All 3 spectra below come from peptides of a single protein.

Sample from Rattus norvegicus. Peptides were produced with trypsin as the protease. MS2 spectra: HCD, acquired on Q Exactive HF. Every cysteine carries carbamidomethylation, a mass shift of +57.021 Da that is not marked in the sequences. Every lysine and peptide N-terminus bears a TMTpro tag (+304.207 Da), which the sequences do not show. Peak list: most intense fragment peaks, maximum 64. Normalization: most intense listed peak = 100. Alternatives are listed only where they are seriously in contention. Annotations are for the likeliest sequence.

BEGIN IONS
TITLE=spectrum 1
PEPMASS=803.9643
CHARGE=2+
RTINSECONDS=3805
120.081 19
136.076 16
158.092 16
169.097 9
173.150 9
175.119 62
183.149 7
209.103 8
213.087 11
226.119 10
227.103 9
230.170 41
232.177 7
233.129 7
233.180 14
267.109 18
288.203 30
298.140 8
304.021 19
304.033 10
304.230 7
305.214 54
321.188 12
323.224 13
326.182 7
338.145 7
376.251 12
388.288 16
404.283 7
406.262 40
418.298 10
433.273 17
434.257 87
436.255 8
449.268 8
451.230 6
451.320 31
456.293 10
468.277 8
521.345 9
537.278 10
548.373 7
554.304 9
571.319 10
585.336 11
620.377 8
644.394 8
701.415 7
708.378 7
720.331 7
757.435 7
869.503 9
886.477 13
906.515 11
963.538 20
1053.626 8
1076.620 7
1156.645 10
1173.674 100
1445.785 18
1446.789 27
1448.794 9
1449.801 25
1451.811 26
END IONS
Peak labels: 175.119: y1 +R; 288.203: y2 +L; 554.304: y4 +HE; 906.515: y8; 963.538: y9 +G; 1076.620: y10 +L; 1173.674: y11 +P; 434.257: b1 +E; 644.394: b3 +PL; 701.415: b4 +G; 869.503: b6 +PA; 1053.626: b8 +LA; 158.092: y1-NH3; 537.278: y4-NH3; 1156.645: y11-NH3; 406.262: a1; 169.097: int PA; 209.103: int AH; 226.119: int GPA; 267.109: int HE; 338.145: int AHE; 436.255: int PLGPA; 451.230: int LAHE; 305.214: tag ion
Peptide candidates:
1. EPLGPALAHELR (prob. 0.99)

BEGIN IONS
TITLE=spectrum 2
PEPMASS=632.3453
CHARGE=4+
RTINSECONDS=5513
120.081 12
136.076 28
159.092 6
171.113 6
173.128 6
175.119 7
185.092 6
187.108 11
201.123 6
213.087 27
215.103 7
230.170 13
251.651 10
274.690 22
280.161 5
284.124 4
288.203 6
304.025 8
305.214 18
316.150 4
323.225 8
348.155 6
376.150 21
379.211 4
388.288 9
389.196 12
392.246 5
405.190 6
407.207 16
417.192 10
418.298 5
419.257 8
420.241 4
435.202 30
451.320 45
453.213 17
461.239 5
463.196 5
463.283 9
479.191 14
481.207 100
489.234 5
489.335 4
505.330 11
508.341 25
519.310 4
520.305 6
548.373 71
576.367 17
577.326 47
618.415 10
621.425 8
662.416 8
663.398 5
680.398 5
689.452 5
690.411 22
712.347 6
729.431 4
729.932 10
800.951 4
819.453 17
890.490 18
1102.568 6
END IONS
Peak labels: 451.320: y1 +K; 548.373: y2 +P; 274.690: y2 2+; 663.398: y3 +D; 419.257: b1 +N; 520.305: b2 +T; 577.326: b3 +G; 690.411: b4 +I; 819.453: b5 +E; 890.490: b6 +A; 1102.568: b8 +PD; 662.416: a4; 284.124: int APD; 316.150: int TVD; 376.150: int PDY; 489.234: int PDYL; 136.076: imm(Y); 305.214: tag ion
Peptide candidates:
1. NTGIEAPDYLATVDVDPK (prob. 0.99)

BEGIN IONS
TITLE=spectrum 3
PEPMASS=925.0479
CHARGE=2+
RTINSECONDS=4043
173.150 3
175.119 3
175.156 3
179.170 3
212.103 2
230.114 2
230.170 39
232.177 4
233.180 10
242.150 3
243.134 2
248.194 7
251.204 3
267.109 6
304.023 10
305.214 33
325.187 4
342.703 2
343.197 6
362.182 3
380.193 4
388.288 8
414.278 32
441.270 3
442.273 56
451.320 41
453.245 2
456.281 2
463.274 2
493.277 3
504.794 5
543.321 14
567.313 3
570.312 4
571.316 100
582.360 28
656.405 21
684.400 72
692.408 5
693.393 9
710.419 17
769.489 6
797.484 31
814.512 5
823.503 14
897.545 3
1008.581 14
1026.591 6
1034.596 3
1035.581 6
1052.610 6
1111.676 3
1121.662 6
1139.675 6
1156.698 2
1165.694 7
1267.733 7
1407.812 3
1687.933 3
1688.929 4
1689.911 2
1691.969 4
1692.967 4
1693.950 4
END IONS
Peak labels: 451.320: y1 +K; 582.360: y2 +M; 710.419: y3 +Q; 823.503: y4 +L; 1052.610: y6 +QT; 1165.694: y7 +I; 1407.812: y9 +EI; 442.273: b1 +H; 571.316: b2 +E; 684.400: b3 +I; 797.484: b4 +I; 463.274: b5 2+ +Q; 1026.591: b6 +T; 1139.675: b7 +L; 1267.733: b8 +Q; 692.408: y3-H2O; 693.393: y3-NH3; 1034.596: y6-H2O; 1035.581: y6-NH3; 1008.581: b6-H2O; 504.794: b6-H2O 2+; 1121.662: b7-H2O; 414.278: a1; 543.321: a2; 656.405: a3; 769.489: a4; 1111.676: a7; 212.103: int QT-H2O; 230.114: int QT; 242.150: int IQ; 243.134: int EI; 325.187: int IQT-H2O; 343.197: int IQT; 456.281: int IIQT; 305.214: tag ion
Peptide candidates:
1. HEIIQTLQMK (prob. 0.99)

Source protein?
Methanethiol oxidase (Selenbp1, Q8VIF7).

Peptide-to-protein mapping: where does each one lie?
NTGIEAPDYLATVDVDPK (35-52), HEIIQTLQMK (236-245), EPLGPALAHELR (449-460).

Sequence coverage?
The covered part amounts to 40 of 472 residues (8%).